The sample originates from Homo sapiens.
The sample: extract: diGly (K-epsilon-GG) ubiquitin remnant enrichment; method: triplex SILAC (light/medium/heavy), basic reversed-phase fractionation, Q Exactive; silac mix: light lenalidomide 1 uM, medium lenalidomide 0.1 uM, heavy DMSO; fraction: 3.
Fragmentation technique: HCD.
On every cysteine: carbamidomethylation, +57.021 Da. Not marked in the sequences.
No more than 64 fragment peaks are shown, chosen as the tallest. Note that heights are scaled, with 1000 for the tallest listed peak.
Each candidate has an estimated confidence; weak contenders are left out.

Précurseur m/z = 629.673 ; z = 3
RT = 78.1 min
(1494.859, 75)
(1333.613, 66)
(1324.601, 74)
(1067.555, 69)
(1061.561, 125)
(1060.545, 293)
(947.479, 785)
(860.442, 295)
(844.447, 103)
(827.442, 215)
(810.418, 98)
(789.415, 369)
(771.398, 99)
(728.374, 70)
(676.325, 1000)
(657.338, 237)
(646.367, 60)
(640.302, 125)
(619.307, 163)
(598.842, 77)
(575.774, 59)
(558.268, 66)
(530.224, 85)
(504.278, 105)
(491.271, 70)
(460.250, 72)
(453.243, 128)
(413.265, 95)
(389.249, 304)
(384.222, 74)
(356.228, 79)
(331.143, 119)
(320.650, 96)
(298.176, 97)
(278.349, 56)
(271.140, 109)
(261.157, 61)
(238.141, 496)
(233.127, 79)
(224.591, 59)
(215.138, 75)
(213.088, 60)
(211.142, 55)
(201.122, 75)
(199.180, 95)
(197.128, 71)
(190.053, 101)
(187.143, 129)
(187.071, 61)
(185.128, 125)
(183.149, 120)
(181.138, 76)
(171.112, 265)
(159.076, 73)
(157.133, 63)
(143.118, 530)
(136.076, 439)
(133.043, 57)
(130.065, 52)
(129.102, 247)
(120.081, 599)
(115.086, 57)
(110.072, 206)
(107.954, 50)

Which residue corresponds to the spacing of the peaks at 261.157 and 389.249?
Observed difference: 128.092. Matching residue: lysine (K). Residue mass: 128.095.

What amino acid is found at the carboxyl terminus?
G (glycine).

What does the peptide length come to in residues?
Residues: 19.

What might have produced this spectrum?
GLLCLGNVISALGDDKKGG [99%]

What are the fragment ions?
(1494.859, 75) [?]
(1333.613, 66) [?]
(1324.601, 74) [?]
(1067.555, 69) [?]
(1061.561, 125) [?]
(1060.545, 293) [y11]
(947.479, 785) [y10]
(860.442, 295) [y9]
(844.447, 103) [?]
(827.442, 215) [b8]
(810.418, 98) [b8-NH3]
(789.415, 369) [y8]
(771.398, 99) [y8-H2O]
(728.374, 70) [b7]
(676.325, 1000) [y7]
(657.338, 237) [y14-NH3^2]
(646.367, 60) [?]
(640.302, 125) [?]
(619.307, 163) [y6]
(598.842, 77) [?]
(575.774, 59) [?]
(558.268, 66) [?]
(530.224, 85) [?]
(504.278, 105) [y5]
(491.271, 70) [?]
(460.250, 72) [?]
(453.243, 128) [?]
(413.265, 95) [?]
(389.249, 304) [y4]
(384.222, 74) [int LGNV]
(356.228, 79) [?]
(331.143, 119) [int CLG]
(320.650, 96) [?]
(298.176, 97) [?]
(278.349, 56) [?]
(271.140, 109) [int GNV]
(261.157, 61) [y3]
(238.141, 496) [?]
(233.127, 79) [?]
(224.591, 59) [?]
(215.138, 75) [?]
(213.088, 60) [?]
(211.142, 55) [?]
(201.122, 75) [int IS]
(199.180, 95) [?]
(197.128, 71) [?]
(190.053, 101) [?]
(187.143, 129) [?]
(187.071, 61) [?]
(185.128, 125) [int AL]
(183.149, 120) [?]
(181.138, 76) [?]
(171.112, 265) [b2]
(159.076, 73) [int SA]
(157.133, 63) [int AL-CO]
(143.118, 530) [a2]
(136.076, 439) [?]
(133.043, 57) [C(cam) immonium]
(130.065, 52) [?]
(129.102, 247) [?]
(120.081, 599) [?]
(115.086, 57) [?]
(110.072, 206) [?]
(107.954, 50) [?]

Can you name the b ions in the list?
b2, b7 and b8.

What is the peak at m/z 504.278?
Ion y5 is the peak at m/z 504.278: the last 5 residues (DKKGG), charge 1+.